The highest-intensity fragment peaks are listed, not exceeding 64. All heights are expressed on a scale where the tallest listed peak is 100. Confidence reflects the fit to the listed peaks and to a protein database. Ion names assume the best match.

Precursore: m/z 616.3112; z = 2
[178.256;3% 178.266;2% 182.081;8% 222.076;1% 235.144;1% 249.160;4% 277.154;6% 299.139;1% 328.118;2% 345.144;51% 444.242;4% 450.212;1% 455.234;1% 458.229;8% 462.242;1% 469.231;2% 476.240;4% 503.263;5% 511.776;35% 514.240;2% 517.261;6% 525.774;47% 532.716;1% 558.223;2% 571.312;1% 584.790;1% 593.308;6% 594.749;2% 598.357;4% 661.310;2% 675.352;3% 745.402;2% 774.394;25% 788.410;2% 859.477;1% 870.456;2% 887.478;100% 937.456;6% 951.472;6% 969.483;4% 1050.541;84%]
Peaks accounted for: y1 at 182.08 | y2 at 345.14 | y3 at 458.23 | y4 at 571.31 | y7 at 969.48 | b4 at 514.24 | b5 at 661.31 | b6 at 774.39 | b7 at 887.48 | b7 2+ at 444.24 | b8 at 1050.54 | b8 2+ at 525.77 | b7-NH3 at 870.46 | b8-NH3 2+ at 517.26 | a2 at 235.14 | a7 at 859.48 | LY-CO internal at 249.16 | LY internal at 277.15
Sequence: VYNHFLLYY
Confidence in the match: 0.99
Mods: none; Elemental formula: C63H82N12O14; Calculated mass: 1230.6073 Da; Cleavages seen: 6 of 8; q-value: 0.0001; From protein: Transcription elongation factor SPT6 (SUPT6H, Q7KZ85); Position in protein: 463-471; Order not fixed by the main ion series: V1-Y2, N3-H4

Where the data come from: Species of origin: Homo sapiens. Sample details: material: brain tumor tissue; clinical group: medulloblastoma; extract: HLA class I immunoprecipitation (W6/32). Was there a digestion step? No, the peptides were measured without protease treatment. Data were collected with CID fragmentation on Orbitrap Fusion Lumos.